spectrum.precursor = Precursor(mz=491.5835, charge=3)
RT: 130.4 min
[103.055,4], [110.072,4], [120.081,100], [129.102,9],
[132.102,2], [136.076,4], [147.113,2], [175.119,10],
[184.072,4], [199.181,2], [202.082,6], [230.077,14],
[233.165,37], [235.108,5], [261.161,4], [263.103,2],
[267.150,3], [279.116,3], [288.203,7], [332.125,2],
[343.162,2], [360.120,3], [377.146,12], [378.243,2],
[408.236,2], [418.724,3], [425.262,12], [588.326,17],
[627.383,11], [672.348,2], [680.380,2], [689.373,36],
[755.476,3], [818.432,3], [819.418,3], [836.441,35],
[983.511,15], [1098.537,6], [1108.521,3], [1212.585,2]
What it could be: {"FINDFFTYHIR": 0.99}
Molecular formula: C72H97N17O17
Monoisotopic mass: 1471.7248 Da
Intensity explained: 86%
Bonds covered: 9 of 10
Source protein: Protein-arginine deiminase type-4 (PADI4, Q9UM07)
Neutral mass: 1471.729 Da
Identified fragments:
[103.055,4] (unknown), [110.072,4] (H immonium), [120.081,100] (F immonium), [129.102,9] (unknown),
[132.102,2] (unknown), [136.076,4] (Y immonium), [147.113,2] (unknown), [175.119,10] (y1+),
[184.072,4] (unknown), [199.181,2] (unknown), [202.082,6] (int. ND-CO), [230.077,14] (int. ND),
[233.165,37] (a2+), [235.108,5] (int. DF-CO), [261.161,4] (b2+), [263.103,2] (int. DF),
[267.150,3] (unknown), [279.116,3] (unknown), [288.203,7] (y2+), [332.125,2] (unknown),
[343.162,2] (int. IND), [360.120,3] (unknown), [377.146,12] (int. NDF), [378.243,2] (unknown),
[408.236,2] (y3-NH3+), [418.724,3] (y6++), [425.262,12] (y3+), [588.326,17] (y4+),
[627.383,11] (unknown), [672.348,2] (y5-NH3+), [680.380,2] (unknown), [689.373,36] (y5+),
[755.476,3] (unknown), [818.432,3] (y6-H2O+), [819.418,3] (y6-NH3+), [836.441,35] (y6+),
[983.511,15] (y7+), [1098.537,6] (y8+), [1108.521,3] (unknown), [1212.585,2] (y9+)

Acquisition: The biological material was derived from Homo sapiens. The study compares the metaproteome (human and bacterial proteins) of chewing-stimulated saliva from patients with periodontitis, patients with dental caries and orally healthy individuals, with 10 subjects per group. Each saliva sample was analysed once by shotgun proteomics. Sample conditions: material: stimulated saliva; extract: LysC and trypsin digest; method: nano-LC C18 reversed phase, Q Exactive HF, top12 DDA HCD. Acquired with HCD fragmentation.